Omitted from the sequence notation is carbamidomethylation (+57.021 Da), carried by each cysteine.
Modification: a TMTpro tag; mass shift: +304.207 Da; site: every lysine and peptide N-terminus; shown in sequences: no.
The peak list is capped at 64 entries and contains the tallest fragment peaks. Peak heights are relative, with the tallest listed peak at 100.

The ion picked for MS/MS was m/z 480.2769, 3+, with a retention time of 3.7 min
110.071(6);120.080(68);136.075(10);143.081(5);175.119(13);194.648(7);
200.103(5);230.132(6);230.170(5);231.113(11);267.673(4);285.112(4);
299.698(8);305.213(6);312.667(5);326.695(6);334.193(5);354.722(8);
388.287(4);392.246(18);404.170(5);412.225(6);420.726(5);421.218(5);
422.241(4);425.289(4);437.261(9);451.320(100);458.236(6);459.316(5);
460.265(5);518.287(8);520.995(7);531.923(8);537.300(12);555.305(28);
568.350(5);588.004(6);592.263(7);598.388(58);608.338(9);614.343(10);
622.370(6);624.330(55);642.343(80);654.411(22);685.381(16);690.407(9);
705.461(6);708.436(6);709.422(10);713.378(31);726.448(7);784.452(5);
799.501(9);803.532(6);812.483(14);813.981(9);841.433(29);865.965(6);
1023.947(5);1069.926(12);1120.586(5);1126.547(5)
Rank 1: SYSAQFK (99%)
Mods: only the fixed ones
Calculated mass: 1437.8113 Da
Bonds covered: 6 of 6
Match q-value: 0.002
Protein match: Microtubule-associated protein 6 (MAP6, Q96JE9)
Location: 335-341
Protein's organism: Homo sapiens
Observed mass: 1437.809 Da
Termini: one end was not made by the enzyme
Order not fixed by the main ion series: none
Assignments: imm(F) 120.080, imm(Y) 136.075, AQ internal 200.103, y2 2+ 299.698, intact tag 305.213, b1 392.246, y1 451.320, b2-H2O 537.300, b2 555.305, y2 598.388, a3 614.343, b3-H2O 624.330, b3 642.343, a4 685.381, y3-H2O 708.436, y3-NH3 709.422, b4 713.378, y3 726.448, b5 841.433

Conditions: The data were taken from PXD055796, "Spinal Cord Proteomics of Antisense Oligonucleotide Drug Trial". In terms of species, the sample is from Homo sapiens. Conditions of this sample: run type: fraction series; material: spinal cord tissue; extract: high-pH reversed-phase peptide fraction; fraction: 06. The protease here was trypsin. The measurements used Orbitrap Astral as the mass spectrometer and HCD for fragmentation.